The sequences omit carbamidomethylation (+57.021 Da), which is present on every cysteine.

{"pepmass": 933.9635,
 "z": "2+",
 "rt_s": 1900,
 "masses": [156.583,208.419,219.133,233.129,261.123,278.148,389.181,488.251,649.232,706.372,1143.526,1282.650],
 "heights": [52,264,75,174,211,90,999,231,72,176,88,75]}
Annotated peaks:
y(4)	488.251
b(3)	389.181
b(11)	1282.650
Ranked matches:
1. KMENPHSLLTMPDTPR: 60%
2. another sequence or form: 40%
Precursor neutral mass: 1865.912 Da

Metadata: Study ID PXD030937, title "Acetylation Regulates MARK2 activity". Taxon: Homo sapiens. MARK2-KR immunoprecipitated from transfected 293A cells, SDS-PAGE, band excised, reduced, alkylated, in-gel trypsin digested, C18 desalted; Easy nLC 1200, PepMap C18 25 cm, 60 min gradient, Q Exactive HF DDA top15 HCD; Proteome Discoverer search with phospho and acetyl variable modifications. Sample details: strain: 293A; material: immunopurified MARK2 gel band from transfected cells; genotype: MARK2-K82R (kinase inactive) overexpression. The protease used was trypsin. Acquisition: HCD on Q Exactive HF.